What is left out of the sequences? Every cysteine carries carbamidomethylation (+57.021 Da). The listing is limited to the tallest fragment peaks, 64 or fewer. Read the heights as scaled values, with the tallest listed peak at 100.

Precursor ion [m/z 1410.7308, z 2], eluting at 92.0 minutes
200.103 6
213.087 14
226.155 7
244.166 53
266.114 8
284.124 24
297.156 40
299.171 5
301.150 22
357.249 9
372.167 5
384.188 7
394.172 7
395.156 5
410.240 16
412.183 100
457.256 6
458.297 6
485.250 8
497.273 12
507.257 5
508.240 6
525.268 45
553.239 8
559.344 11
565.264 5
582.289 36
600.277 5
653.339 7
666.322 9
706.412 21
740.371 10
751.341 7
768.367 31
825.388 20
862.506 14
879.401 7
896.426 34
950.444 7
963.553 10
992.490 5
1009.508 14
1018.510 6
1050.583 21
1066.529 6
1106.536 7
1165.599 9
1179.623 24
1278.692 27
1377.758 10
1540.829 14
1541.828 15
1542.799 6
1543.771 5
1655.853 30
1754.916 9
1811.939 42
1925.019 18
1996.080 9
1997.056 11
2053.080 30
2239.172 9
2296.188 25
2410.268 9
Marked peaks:
244.166: y2 +PK
357.249: y3 +I
458.297: y4 +T
559.344: y5 +T
706.412: y6 +F
862.506: y8 +GV
963.553: y9 +T
1050.583: y10 +S
1179.623: y11 +E
1278.692: y12 +V
1377.758: y13 +V
1540.829: y14 +Y
1655.853: y15 +D
1754.916: y16 +V
1811.939: y17 +G
1925.019: y18 +L
1996.080: y19 +A
2053.080: y20 +G
2239.172: y21 +W
2296.188: y22 +G
213.087: b2 +DP
284.124: b3 +A
412.183: b4 +Q
525.268: b5 +I
582.289: b6 +G
768.367: b7 +W
825.388: b8 +G
896.426: b9 +A
1009.508: b10 +L
1066.529: b11 +G
1165.599: b12 +V
226.155: y2-H2O
266.114: b3-H2O
394.172: b4-H2O
395.156: b4-NH3
507.257: b5-H2O
508.240: b5-NH3
565.264: b6-NH3
751.341: b7-NH3
879.401: b9-NH3
992.490: b10-NH3
384.188: a4
497.273: a5
740.371: a7
200.103: int AQ
297.156: int PAQ
299.171: int QIG
372.167: int GWGA
410.240: int PAQI
485.250: int QIGW
653.339: int PAQIGW
1541.828: y14 13C
Shortlist:
  DPAQIGWGALGVDYVVESTGVFTTIPK [confident, 99%]
Elemental formula: C130H198N30O40 | Calculated monoisotopic mass: 2819.4382 Da | Precursor mass error: +3.1 ppm | Backbone bonds with an ion: 23 of 26 | Taxon: Entamoeba histolytica | Measured neutral mass: 2819.447 Da | Residues the ladder does not order: D1-P2, G20-V21, P26-K27

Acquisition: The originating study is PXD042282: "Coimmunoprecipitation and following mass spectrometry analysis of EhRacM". Origin (species): Entamoeba histolytica HM-1:IMSS. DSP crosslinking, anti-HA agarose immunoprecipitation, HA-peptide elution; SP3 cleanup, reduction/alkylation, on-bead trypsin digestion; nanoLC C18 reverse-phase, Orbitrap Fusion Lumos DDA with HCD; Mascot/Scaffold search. Sample details: strain: HM-1:IMSS; material: trophozoites; genotype: empty vector (pEhEx-HA mock); treatment: DSP crosslinking; medium: BIS medium; extract: anti-HA co-immunoprecipitation eluate. The enzyme used for digestion was trypsin. MS/MS acquired on Orbitrap Fusion Lumos.